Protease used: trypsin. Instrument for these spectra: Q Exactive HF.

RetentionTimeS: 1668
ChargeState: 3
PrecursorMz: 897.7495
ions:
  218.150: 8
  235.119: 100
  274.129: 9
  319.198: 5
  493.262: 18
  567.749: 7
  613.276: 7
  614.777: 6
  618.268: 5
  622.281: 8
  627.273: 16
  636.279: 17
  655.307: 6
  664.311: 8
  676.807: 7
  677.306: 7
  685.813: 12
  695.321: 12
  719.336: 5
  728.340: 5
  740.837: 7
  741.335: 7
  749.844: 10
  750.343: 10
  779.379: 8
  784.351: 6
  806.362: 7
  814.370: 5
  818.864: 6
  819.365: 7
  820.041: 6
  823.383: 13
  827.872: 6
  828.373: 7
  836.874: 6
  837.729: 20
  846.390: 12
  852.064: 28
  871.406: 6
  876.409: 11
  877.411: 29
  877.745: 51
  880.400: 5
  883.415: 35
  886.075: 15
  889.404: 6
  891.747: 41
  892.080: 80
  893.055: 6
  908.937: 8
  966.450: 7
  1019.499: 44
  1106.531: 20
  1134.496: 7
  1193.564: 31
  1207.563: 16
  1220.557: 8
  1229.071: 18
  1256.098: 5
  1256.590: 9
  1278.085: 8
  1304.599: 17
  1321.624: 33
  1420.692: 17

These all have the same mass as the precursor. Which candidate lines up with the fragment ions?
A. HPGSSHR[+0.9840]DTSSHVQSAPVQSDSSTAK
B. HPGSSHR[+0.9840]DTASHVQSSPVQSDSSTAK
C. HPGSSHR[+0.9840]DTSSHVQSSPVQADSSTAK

B, i.e. HPGSSHR[+0.9840]DTASHVQSSPVQSDSSTAK.

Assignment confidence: very likely
Annotated peaks: 218.150 = y2, 319.198 = y3, 493.262 = y5, 695.321 = y7, 823.383 = y8, 1019.499 = y10, 1106.531 = y11, 1193.564 = y12, 1321.624 = y13, 1420.692 = y14, 779.379 = y15++, 908.937 = y18++, 966.450 = y19++, 1229.071 = y24++, 852.064 = y25+++, 235.119 = b2, 1134.496 = b11, 567.749 = b11++, 636.279 = b12++, 685.813 = b13++, 749.844 = b14++, 836.874 = b16++, 677.306 = y7-H2O, 1304.599 = y13-NH3, 1220.557 = y24-NH3++, 274.129 = b3-H2O, 627.273 = b12-H2O++, 676.807 = b13-H2O++, 740.837 = b14-H2O++, 741.335 = b14-NH3++, 784.351 = b15-H2O++, 827.872 = b16-H2O++, 891.747 = precursor-H2O+++, 892.080 = precursor-NH3+++, 750.343 = b14++ M+1, 828.373 = b16-H2O++ M+1